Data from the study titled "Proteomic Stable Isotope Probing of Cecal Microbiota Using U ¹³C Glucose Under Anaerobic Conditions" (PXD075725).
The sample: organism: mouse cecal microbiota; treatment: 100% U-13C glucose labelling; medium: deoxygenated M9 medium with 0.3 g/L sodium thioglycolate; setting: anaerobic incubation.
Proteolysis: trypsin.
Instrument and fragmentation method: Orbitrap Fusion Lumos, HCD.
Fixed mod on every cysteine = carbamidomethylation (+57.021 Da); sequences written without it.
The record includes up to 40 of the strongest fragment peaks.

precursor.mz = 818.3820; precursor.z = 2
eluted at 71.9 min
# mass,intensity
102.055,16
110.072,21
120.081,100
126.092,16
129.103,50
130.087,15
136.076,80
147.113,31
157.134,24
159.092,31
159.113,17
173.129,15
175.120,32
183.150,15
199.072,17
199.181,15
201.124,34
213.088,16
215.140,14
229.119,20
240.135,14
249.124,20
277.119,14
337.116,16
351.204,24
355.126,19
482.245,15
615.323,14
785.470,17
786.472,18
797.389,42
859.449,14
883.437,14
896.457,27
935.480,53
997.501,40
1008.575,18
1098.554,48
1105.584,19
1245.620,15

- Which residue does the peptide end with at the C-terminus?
  Lysine, i.e. K.

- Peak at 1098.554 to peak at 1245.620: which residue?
  With a residue mass of 147.068, phenylalanine (F) matches the gap of 147.066.

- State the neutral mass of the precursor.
  It comes to 1634.749 Da, via (m/z − 1.00728) × 2.

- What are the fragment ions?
  147.113 y1 +K | 351.204 y3 +GF | 482.245 y4 +M | 797.389 y7 +SDL | 896.457 y8 +V | 997.501 y9 +T | 1098.554 y10 +T | 1245.620 y11 +F | 129.103 y1-H2O | 130.087 y1-NH3 | 199.072 b2-H2O | 102.055 a1 | 120.081 Imm-F

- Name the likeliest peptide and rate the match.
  {"ESSSFTTVSDLMGFK": "99%"}

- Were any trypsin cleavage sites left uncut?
  Count: 0.

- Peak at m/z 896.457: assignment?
  The peak at m/z 896.457 is assigned to y8, which represents the last 8 residues (VSDLMGFK), charge 1+.

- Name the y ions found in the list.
  y1, y3, y4, y7, y8, y9, y10 and y11.

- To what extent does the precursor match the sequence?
  The calculated m/z equals 818.3822; accordingly, the error equals -0.2 ppm.